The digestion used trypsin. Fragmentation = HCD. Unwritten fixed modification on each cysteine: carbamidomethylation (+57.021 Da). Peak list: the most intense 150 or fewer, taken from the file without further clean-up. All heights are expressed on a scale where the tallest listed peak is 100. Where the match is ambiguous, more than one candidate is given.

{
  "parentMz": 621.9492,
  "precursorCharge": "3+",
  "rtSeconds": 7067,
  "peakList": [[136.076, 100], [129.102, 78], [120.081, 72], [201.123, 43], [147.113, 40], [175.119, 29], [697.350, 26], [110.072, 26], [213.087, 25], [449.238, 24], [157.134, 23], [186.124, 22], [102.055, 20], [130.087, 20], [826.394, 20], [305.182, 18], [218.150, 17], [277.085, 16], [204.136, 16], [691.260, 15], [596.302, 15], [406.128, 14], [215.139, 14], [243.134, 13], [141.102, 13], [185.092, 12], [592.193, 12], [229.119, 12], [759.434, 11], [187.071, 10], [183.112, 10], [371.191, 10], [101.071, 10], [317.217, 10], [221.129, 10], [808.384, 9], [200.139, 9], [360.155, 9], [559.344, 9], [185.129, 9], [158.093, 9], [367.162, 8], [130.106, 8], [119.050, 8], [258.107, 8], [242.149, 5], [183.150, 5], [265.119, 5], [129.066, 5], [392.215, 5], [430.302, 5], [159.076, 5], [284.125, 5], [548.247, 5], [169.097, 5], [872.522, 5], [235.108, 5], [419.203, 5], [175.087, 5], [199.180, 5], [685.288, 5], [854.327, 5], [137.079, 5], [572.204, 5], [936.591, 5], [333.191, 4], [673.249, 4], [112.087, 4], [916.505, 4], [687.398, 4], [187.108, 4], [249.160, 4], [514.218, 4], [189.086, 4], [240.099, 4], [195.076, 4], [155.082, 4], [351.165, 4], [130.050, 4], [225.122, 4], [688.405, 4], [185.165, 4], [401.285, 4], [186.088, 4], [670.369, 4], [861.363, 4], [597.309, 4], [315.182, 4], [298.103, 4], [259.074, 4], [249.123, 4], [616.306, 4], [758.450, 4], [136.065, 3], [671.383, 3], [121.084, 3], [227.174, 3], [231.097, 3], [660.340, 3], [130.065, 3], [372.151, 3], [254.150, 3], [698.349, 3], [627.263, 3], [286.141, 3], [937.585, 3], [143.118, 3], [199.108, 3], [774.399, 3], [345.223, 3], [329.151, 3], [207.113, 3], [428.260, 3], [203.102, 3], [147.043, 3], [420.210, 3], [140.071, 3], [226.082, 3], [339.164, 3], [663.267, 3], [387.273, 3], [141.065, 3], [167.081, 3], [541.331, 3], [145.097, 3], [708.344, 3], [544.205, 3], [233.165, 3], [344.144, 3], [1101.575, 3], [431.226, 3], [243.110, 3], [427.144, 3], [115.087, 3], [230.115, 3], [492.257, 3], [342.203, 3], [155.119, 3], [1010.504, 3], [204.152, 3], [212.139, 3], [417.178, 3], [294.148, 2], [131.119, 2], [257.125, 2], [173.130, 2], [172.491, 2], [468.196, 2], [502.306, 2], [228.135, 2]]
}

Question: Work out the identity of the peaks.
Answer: y1 (147.113) | y2 (204.136) | y3 (305.182) | y4 (392.215) | y5 (449.238) | y5^2 (225.122) | y6 (596.302) | y7 (697.350) | y8 (826.394) | b2 (277.085) | b3 (406.128) | b5 (592.193) | b6 (691.260) | b7 (854.327) | y1-H2O (129.102) | y1-NH3 (130.087) | y2-H2O (186.124) | y2-NH3 (187.108) | y5-H2O (431.226) | y8-H2O (808.384) | b2-CH4SO (213.087) | b2-H2O (259.074) | b6-CH4SO (627.263) | b6-H2O (673.249) | b8-CH4SO (861.363) | a6 (663.267) | int. GEV (286.141) | Imm-E (102.055) | Imm-F (120.081) | Imm-Y (136.076) | Imm-F M+1 (121.084) | Imm-Y M+1 (137.079) | y6 M+1 (597.309) | y7 M+1 (698.349)

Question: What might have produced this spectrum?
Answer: {"M[Oxidation]EEGEVYAIETFGSTGK": 0.99}

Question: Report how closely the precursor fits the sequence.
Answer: Calc. m/z 621.9487, error +0.7 ppm.